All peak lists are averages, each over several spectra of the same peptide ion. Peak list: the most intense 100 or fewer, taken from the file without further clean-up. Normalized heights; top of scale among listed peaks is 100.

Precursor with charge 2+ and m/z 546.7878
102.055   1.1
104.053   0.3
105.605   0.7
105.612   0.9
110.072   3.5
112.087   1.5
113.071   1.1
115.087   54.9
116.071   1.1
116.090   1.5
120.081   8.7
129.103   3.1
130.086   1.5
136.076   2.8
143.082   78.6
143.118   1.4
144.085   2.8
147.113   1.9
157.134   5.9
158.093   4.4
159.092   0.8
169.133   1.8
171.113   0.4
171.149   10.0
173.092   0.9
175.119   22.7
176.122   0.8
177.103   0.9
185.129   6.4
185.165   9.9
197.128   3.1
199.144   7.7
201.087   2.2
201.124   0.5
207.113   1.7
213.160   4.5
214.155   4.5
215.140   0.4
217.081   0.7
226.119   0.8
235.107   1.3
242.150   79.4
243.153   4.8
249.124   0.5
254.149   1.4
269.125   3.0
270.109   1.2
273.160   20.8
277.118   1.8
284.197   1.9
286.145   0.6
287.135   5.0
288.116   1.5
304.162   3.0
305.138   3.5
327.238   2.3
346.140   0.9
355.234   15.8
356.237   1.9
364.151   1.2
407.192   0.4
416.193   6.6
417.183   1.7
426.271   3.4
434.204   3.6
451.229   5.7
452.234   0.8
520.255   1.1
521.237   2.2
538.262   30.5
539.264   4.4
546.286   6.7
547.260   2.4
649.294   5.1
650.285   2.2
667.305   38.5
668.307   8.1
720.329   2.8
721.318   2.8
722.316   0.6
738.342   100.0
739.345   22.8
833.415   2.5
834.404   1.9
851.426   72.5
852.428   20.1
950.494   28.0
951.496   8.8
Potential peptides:
* (+43.01)-VVIAESFER: 99%
Molecular formula: C48H77N13O16
Calculated monoisotopic mass: 1091.5611 Da
Bonds covered: 8 of 8
Protein: Aconitate hydratase A (acnA, P25516)
Species: Escherichia coli
Explained peaks:
175.119,y1
304.162,y2
451.229,y3
538.262,y4
667.305,y5
738.342,y6
851.426,y7
950.494,y8
143.082,b1
242.150,b2
355.234,b3
426.271,b4
158.093,y1-17
287.135,y2-17
434.204,y3-17
520.255,y4-18
521.237,y4-17
649.294,y5-18
720.329,y6-18
721.318,y6-17
833.415,y7-18
834.404,y7-17
115.087,a1
214.155,a2
327.238,a3
157.134,internal-IA-28
173.092,internal-AE-28
185.129,internal-IA
185.165,internal-VI-28
201.087,internal-AE
207.113,internal-SF-28
213.160,internal-VI
217.081,internal-ES
235.107,internal-SF
249.124,internal-FE-28
270.109,internal-AES-18
277.118,internal-FE
284.197,internal-VIA
288.116,internal-AES
346.140,internal-ESF-18
364.151,internal-ESF
102.055,imm E
112.087,imm R-17
120.081,imm F
116.090,a1 M+1
144.085,b1 M+1
176.122,y1 M+1
243.153,b2 M+1
356.237,b3 M+1
452.234,y3 M+1
539.264,y4 M+1
668.307,y5 M+1
722.316,y6-17 M+1
739.345,y6 M+1
852.428,y7 M+1
951.496,y8 M+1

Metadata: Sampled organism(s): Escherichia coli. The spectra were recorded with HCD fragmentation.